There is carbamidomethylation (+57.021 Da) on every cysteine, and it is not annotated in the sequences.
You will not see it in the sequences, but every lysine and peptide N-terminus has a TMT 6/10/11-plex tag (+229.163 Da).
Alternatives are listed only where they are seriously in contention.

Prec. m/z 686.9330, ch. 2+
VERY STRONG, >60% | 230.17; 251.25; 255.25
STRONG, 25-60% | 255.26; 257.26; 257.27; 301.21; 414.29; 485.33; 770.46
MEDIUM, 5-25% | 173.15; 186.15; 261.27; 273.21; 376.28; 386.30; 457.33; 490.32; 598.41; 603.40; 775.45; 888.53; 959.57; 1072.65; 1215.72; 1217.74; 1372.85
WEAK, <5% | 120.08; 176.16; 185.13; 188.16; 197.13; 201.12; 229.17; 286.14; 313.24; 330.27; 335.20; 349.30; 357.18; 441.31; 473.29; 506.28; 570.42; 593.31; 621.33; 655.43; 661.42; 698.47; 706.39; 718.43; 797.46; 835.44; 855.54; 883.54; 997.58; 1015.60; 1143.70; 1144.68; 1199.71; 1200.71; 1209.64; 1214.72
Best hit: ALALGDLNK
How sure: 0.99
Could also be: nothing close
PTMs: only the fixed ones | Molecular formula: C56[13C]8H111N13[15N]2O17 | Calculated monoisotopic mass: 1371.8491 Da | Precursor error: +1.7 ppm | Observed mass: 1371.851 Da
Fragment matches:
- y1, 376.28
- y2, 490.32
- y3, 603.40
- y4, 718.43
- y5, 775.45
- y6, 888.53
- y7, 959.57
- y8, 1072.65
- b1, 301.21
- b2, 414.29
- b3, 485.33
- b4, 598.41
- b5, 655.43
- b6, 770.46
- b7, 883.54
- y2-NH3, 473.29
- a1, 273.21
- a2, 386.30
- a3, 457.33
- a4, 570.42
- a7, 855.54
- precursor, 1372.85
- int(LGD), 286.14
- int(ALGD), 357.18
- whole tag, 230.17
Likely co-fragmented peptide: FESLELCRPVLQQGR (3+, m/z 687.71): b2 506.28, b3 593.31, b4 706.39, y7 797.46, b5 835.44

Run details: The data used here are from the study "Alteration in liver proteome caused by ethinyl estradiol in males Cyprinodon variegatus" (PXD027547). Species: Cyprinodon variegatus. Sample details: run type: fraction series; material: liver; sex: male; TMT mix: 5 ethinyl estradiol 100 ng/L pools and 5 solvent control (DMSO) pools; time: 7 days exposure. Proteins were digested with trypsin. Instrument | LTQ Orbitrap Elite.